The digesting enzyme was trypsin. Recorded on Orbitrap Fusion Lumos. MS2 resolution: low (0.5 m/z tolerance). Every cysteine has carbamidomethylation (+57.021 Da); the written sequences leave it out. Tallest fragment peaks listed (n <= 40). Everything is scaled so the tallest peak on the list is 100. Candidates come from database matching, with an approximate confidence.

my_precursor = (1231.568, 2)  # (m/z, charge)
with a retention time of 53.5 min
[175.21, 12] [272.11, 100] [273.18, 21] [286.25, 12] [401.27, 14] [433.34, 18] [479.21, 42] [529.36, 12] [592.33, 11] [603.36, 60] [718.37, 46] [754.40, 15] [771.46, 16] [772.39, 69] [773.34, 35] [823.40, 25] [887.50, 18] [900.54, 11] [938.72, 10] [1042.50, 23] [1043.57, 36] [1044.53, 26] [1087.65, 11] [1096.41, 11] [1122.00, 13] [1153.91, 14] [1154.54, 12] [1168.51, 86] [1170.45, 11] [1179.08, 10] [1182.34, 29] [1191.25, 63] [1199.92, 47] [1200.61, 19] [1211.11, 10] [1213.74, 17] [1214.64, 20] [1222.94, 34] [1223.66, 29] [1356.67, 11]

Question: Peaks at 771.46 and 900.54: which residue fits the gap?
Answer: Here the gap is 129.08, a match for glutamate (E) with its residue mass of 129.04.

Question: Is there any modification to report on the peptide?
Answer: Yes, list oxidation on M10.

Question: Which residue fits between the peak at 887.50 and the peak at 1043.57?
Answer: gap=156.07; residue=arginine (R); residue mass=156.10

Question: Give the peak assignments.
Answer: [(175.21, "y1 +R"), (272.11, "y2 +P"), (401.27, "y3 +E"), (772.39, "y8"), (887.50, "y9 +D"), (1043.57, "y10 +R"), (286.25, "b2 +RE"), (529.36, "b4 +NE"), (771.46, "b6 +LE"), (900.54, "b7 +E"), (1200.61, "b10-NH3"), (1042.50, "a9"), (754.40, "b6-NH3 or y8-H2O"), (1222.94, "parent-H2O^2"), (773.34, "y8 M+1"), (1044.53, "y10 M+1")]

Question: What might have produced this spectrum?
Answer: RENELEEAVM(ox)SDRDTGAAAEPR
Est. probability: 0.99

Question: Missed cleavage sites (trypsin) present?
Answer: 2 altogether: after R1 and R13.

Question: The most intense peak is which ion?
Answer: mz=272.11; ion=y2; description=the last 2 residues (PR), charge 1+

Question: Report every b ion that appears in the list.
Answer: b2, b4, b6 and b7.

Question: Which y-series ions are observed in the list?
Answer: y1, y2, y3, y8, y9 and y10.